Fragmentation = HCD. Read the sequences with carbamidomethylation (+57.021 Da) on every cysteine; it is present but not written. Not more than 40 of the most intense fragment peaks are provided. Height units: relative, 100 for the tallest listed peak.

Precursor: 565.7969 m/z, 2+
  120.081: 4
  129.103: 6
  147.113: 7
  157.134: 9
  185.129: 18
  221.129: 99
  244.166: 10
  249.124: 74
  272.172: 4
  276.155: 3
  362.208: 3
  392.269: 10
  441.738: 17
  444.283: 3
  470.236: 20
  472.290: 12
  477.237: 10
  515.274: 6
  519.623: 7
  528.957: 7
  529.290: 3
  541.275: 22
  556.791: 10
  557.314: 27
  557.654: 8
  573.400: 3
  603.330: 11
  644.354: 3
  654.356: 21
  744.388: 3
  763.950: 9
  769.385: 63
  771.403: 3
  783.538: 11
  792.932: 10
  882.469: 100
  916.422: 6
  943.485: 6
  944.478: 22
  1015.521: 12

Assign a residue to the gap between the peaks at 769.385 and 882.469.
The spacing of 113.084 matches leucine or isoleucine (L/I), whose residue mass is 113.084.

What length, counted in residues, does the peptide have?
10 residues.

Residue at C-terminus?
It is lysine (K).

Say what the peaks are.
F immonium: 120.081
y1-H2O: 129.103
y1: 147.113
internal LA-CO: 157.134
internal LA: 185.129
a2: 221.129
b2: 249.124
y2: 276.155
b3: 362.208
y8^2+: 441.738
y4: 470.236
b4: 477.237
y9^2+: 515.274
y5: 541.275
prec-H2O^2+: 556.791
y6: 654.356
y7: 769.385
y8: 882.469

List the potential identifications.
TFIDLAGHEK [high, 99%]